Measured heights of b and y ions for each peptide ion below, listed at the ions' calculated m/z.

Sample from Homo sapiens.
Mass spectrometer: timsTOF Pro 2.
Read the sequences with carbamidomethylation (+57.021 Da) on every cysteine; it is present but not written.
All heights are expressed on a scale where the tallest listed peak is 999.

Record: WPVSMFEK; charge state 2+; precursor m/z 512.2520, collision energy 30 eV
423.224 ... 72 (y3)
554.264 ... 189 (y4)
601.280 ... 161 (b5)
641.296 ... 245 (y5)
740.365 ... 390 (y6)
837.417 ... 999 (y7)
877.391 ... 92 (b7)

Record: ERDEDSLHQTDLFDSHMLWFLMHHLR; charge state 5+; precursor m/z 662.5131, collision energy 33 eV
281.664 ... 924 (y4++)
425.262 ... 476 (y3)
555.744 ... 644 (b9++)
562.321 ... 943 (y4)
570.300 ... 756 (y8++)
606.268 ... 616 (b10++)
626.842 ... 980 (y9++)
645.247 ... 486 (b5)
663.781 ... 719 (b11++)
692.362 ... 523 (y10++)
693.361 ... 616 (y5)
793.858 ... 691 (b13++)
804.408 ... 710 (y12++)
806.445 ... 364 (y6)
845.364 ... 448 (b7)
851.371 ... 719 (b14++)
894.887 ... 999 (b15++)
935.456 ... 430 (y14++)
982.422 ... 401 (b8)
1139.593 ... 579 (y8)

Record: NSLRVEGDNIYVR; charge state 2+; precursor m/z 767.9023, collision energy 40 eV
570.336 ... 843 (b5)
664.378 ... 755 (y5)
699.378 ... 710 (b6)
836.426 ... 688 (y7)
871.427 ... 999 (b8)
965.469 ... 377 (y8)
985.470 ... 455 (b9)
1064.537 ... 289 (y9)
1098.554 ... 389 (b10)
1360.686 ... 322 (b12)

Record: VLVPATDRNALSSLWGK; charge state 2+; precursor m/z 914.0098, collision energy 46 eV
204.134 ... 587 (y2)
213.160 ... 669 (b2)
312.228 ... 598 (b3)
390.214 ... 999 (y3)
503.298 ... 679 (y4)
590.330 ... 505 (y5)
677.362 ... 463 (y6)
790.446 ... 422 (y7)
861.483 ... 463 (y8)
1131.627 ... 515 (y10)
1150.658 ... 484 (b11)
1237.690 ... 319 (b12)
1324.722 ... 124 (b13)
1437.806 ... 340 (b14)
1515.791 ... 824 (y14)
1623.885 ... 679 (b15)

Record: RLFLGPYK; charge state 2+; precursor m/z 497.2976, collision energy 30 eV
407.229 ... 408 (y3)
417.261 ... 495 (b3)
464.250 ... 539 (y4)
530.345 ... 999 (b4)
587.366 ... 938 (b5)
684.419 ... 313 (b6)
724.403 ... 252 (y6)
837.487 ... 504 (y7)
847.482 ... 808 (b7)

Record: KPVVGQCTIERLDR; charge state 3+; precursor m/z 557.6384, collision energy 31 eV
290.146 ... 445 (y2)
325.223 ... 352 (b3)
424.292 ... 433 (b4)
624.312 ... 445 (y10++)
673.846 ... 485 (y11++)
723.380 ... 999 (y12++)
748.898 ... 328 (b13++)
771.906 ... 768 (y13++)

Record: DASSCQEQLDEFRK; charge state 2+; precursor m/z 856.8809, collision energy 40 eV
450.282 ... 621 (y3)
579.325 ... 710 (y4)
649.225 ... 799 (b6)
694.352 ... 677 (y5)
778.267 ... 621 (b7)
935.495 ... 455 (y7)
1064.537 ... 144 (y8)
1192.596 ... 999 (y9)

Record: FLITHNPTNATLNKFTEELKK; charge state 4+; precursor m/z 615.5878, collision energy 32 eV
261.160 ... 694 (b2)
275.208 ... 447 (y2)
412.227 ... 464 (b7++)
447.750 ... 241 (y7++)
462.751 ... 552 (b8++)
475.292 ... 135 (b4)
511.798 ... 552 (y8++)
517.334 ... 129 (y4)
568.819 ... 488 (y9++)
612.350 ... 229 (b5)
625.361 ... 470 (y10++)
646.377 ... 376 (y5)
662.356 ... 993 (b12++)
675.885 ... 429 (y11++)
711.404 ... 505 (y12++)
726.393 ... 999 (b6)
747.425 ... 400 (y6)
768.425 ... 329 (y13++)
783.425 ... 300 (b14++)
818.949 ... 429 (y14++)
823.446 ... 500 (b7)
867.475 ... 411 (y15++)
894.493 ... 529 (y7)
924.494 ... 306 (b8)
924.497 ... 570 (y16++)
972.005 ... 317 (b17++)
993.026 ... 388 (y17++)
1022.588 ... 229 (y8)
1036.526 ... 217 (b18++)
1038.537 ... 370 (b9)
1043.550 ... 411 (y18++)
1109.574 ... 170 (b10)
1136.631 ... 200 (y9)
1249.715 ... 59 (y10)

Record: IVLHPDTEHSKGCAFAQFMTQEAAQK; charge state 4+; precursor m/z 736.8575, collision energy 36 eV
388.201 ... 571 (y7++)
417.246 ... 378 (y4)
463.303 ... 628 (b4)
546.288 ... 621 (y5)
629.333 ... 963 (b11++)
657.844 ... 606 (b12++)
674.347 ... 435 (y6)
700.337 ... 350 (y12++)
735.856 ... 64 (y13++)
737.859 ... 999 (b13++)
773.378 ... 592 (b14++)
775.394 ... 507 (y7)
882.430 ... 578 (b16++)
905.473 ... 357 (b8)
906.435 ... 350 (y8)
908.429 ... 150 (y16++)
946.460 ... 300 (b17++)
1020.475 ... 606 (y18++)
1053.503 ... 564 (y9)
1085.514 ... 407 (b19++)

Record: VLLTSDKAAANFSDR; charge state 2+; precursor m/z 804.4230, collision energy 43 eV
326.244 ... 602 (b3)
377.178 ... 523 (y3)
629.350 ... 698 (b6)
638.289 ... 539 (y5)
709.326 ... 444 (y6)
757.445 ... 833 (b7)
780.363 ... 864 (y7)
828.483 ... 246 (b8)
851.401 ... 999 (y8)
899.520 ... 270 (b9)
970.557 ... 293 (b10)
979.496 ... 389 (y9)
1094.522 ... 539 (y10)
1181.555 ... 436 (y11)
1282.602 ... 166 (y12)
1508.770 ... 119 (y14)

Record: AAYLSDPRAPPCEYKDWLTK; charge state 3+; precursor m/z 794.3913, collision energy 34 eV
306.145 ... 999 (b3)
419.229 ... 331 (b4)
506.261 ... 429 (b5)
547.324 ... 506 (y4)
621.288 ... 401 (b6)
662.351 ... 345 (y5)
714.832 ... 464 (b13++)
718.848 ... 584 (y11++)
790.446 ... 197 (y6)
796.364 ... 605 (b14++)
880.943 ... 443 (y14++)
917.925 ... 422 (b16++)
938.457 ... 520 (y15++)
945.479 ... 401 (b9)
953.509 ... 317 (y7)
981.973 ... 851 (y16++)
1038.515 ... 506 (y17++)
1042.532 ... 295 (b10)

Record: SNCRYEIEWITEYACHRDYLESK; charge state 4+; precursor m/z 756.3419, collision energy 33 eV
234.145 ... 519 (y2)
405.664 ... 431 (b6++)
462.206 ... 126 (b7++)
518.214 ... 775 (b4)
526.727 ... 655 (b8++)
604.280 ... 486 (y9++)
619.767 ... 999 (b9++)
639.335 ... 279 (y5)
639.798 ... 770 (y10++)
676.309 ... 426 (b10++)
681.277 ... 257 (b5)
721.330 ... 317 (y11++)
726.832 ... 377 (b11++)
754.362 ... 360 (y6)
785.851 ... 486 (y12++)
810.320 ... 426 (b6)
836.375 ... 840 (y13++)
892.917 ... 928 (y14++)
923.404 ... 562 (b7)
985.957 ... 540 (y15++)
988.419 ... 120 (b15++)
1047.522 ... 120 (y8)
1050.478 ... 982 (y16++)
1052.447 ... 939 (b8)
1056.949 ... 306 (b16++)
1107.020 ... 415 (y17++)
1207.552 ... 246 (y9)
1238.526 ... 273 (b9)
1278.590 ... 109 (y10)